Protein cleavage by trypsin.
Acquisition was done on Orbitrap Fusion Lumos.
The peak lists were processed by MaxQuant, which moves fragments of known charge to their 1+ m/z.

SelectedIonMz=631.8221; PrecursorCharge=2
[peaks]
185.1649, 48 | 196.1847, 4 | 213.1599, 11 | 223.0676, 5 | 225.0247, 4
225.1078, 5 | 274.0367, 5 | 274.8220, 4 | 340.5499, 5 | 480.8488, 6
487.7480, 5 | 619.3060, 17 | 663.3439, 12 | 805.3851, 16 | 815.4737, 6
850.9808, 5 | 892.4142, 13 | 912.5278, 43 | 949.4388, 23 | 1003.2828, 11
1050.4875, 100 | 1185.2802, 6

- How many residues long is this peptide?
  It has 11 residues.

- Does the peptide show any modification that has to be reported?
  None.

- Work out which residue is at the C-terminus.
  Arginine (R).

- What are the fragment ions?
  185.1649 a2, 213.1599 b2, 619.3060 y5, 805.3851 y6, 892.4142 y7, 949.4388 y8, 1050.4875 y9

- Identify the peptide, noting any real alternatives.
  * VITGSWTEVDR (prob. 0.99)

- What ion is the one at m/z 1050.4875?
  m/z 1050.4875 = y9; the last 9 residues (TGSWTEVDR), charge 1+.

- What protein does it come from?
  U3 small nucleolar RNA-associated protein 20 (UTP20, P35194), residues 818 to 828.

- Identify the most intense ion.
  The peak at m/z 1050.4875 belongs to y9, i.e. the last 9 residues (TGSWTEVDR), charge 1+.